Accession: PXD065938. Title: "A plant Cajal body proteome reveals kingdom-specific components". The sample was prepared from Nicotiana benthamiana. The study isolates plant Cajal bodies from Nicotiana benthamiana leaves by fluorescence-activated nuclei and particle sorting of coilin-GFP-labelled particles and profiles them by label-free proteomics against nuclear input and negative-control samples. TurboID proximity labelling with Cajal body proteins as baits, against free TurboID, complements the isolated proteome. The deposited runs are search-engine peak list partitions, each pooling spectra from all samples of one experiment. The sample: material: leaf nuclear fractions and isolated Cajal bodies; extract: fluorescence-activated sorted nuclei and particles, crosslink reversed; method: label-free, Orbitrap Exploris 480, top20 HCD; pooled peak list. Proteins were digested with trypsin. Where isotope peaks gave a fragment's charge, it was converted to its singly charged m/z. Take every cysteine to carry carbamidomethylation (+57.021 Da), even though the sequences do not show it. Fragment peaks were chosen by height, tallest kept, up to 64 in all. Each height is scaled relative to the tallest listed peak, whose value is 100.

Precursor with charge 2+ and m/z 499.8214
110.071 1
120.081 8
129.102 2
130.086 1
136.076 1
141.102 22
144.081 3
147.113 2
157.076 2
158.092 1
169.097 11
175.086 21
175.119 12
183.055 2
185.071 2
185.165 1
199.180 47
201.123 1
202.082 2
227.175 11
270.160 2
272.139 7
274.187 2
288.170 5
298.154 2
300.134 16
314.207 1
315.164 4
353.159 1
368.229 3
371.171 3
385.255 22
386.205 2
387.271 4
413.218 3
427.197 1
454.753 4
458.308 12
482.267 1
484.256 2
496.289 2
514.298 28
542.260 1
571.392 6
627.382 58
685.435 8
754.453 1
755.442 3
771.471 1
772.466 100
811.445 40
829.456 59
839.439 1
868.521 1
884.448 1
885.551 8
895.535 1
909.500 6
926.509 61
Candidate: LISNLAIVR (near certain)
PTMs: none
Bonds covered: 8 of 8
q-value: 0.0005
Order not shown by the fragments: none
Assigned peaks:
772.47 y(7)
199.18 a(2)
458.31 y(4)
175.12 y(1)
227.18 b(2)
685.44 y(6)
885.55 y(8)
571.39 y(5)
387.27 y(3)
315.16 internal ISN
755.44 y(7)-NH3
386.21 internal SNLA
274.19 y(2)
314.21 b(3)
754.45 y(7)-H2O
868.52 y(8)-NH3
158.09 y(1)-NH3